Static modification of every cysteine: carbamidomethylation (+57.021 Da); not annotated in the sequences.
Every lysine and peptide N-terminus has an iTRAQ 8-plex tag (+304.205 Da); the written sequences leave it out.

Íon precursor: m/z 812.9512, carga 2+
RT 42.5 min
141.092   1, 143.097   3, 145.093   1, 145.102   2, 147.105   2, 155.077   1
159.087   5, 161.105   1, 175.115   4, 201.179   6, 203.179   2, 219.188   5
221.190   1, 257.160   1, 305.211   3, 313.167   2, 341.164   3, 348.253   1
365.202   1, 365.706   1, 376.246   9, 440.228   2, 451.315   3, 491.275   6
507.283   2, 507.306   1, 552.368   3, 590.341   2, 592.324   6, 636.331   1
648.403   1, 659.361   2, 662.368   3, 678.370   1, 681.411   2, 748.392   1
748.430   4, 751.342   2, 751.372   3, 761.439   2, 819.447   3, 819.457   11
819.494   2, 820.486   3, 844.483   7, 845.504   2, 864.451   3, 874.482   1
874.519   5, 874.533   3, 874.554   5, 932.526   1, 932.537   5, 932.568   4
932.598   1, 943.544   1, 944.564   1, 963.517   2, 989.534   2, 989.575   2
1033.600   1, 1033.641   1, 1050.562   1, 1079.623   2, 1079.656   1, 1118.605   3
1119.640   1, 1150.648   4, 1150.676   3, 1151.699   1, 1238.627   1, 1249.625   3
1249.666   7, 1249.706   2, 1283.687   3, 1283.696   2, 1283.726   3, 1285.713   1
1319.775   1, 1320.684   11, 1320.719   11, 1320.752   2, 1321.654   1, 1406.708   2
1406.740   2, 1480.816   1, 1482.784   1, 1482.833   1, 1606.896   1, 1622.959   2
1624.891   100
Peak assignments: 662.368 [y6], 761.439 [y7], 874.519 [y8], 989.534 [y9], 1118.605 [y10], 1249.625 [y11], 376.246 [b1], 507.283 [b2], 636.331 [b3], 751.372 [b4], 864.451 [b5], 963.517 [b6], 1050.562 [b7], 1238.627 [b9], 257.160 [y2-NH3], 348.253 [a1]
Peptide: AMEDLVSMGLVR
Assignment confidence: 90%
Runners-up: n/a
Theoretical neutral mass: 1623.8631 Da | Mass error: +15.2 ppm | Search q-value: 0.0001 | Residues whose order the peaks leave open: M8-G9, L10-R12

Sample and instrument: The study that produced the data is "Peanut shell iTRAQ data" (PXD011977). The biological material was derived from Arachis hypogaea. Conditions of this sample: run type: fraction series; material: shell; extract: high-pH reversed-phase peptide fraction; itraq channels: mixed treatment conditions. The proteins underwent trypsin digestion. Spectra were acquired on TripleTOF 5600.